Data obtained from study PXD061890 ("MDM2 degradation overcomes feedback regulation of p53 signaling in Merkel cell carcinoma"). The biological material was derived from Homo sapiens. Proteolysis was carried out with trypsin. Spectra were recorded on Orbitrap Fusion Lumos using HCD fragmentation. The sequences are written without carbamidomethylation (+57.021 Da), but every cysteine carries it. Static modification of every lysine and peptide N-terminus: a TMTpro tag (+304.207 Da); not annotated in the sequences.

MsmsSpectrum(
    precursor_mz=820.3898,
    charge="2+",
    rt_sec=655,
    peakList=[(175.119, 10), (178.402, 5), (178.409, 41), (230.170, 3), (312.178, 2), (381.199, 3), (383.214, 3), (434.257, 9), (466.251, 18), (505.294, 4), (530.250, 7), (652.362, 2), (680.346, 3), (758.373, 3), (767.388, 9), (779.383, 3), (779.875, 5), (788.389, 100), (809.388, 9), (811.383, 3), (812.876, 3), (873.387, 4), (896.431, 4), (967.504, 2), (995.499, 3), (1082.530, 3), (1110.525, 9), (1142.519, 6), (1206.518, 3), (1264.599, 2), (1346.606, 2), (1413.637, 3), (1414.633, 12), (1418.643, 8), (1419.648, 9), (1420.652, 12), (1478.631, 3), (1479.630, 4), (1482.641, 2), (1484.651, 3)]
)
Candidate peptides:
1. EAFDEVDM(+15.99)AHR [99%]
Mods: oxidation on M8 | Chemical formula: C63[13C]7H107N17[15N]2O24S | Error: +1.1 ppm | Intensity explained: 63% | Bond coverage: 10 of 10 | Measured neutral mass: 1638.765 Da | Residues whose order the peaks leave open: none
Annotation: y1 175.119, y2 312.178, y3 383.214, b1 434.257, y4-CH4SO 466.251, b2 505.294, y4 530.250, b3 652.362, y6-CH4SO 680.346, b4 767.388, prec-CH4SO++ 788.389, y7-CH4SO 809.388, prec-H2O++ 811.383, y7 873.387, b5 896.431, a6 967.504, b6 995.499, a7 1082.530, b7 1110.525, y10-CH4SO 1142.519, y10 1206.518, b9-CH4SO 1264.599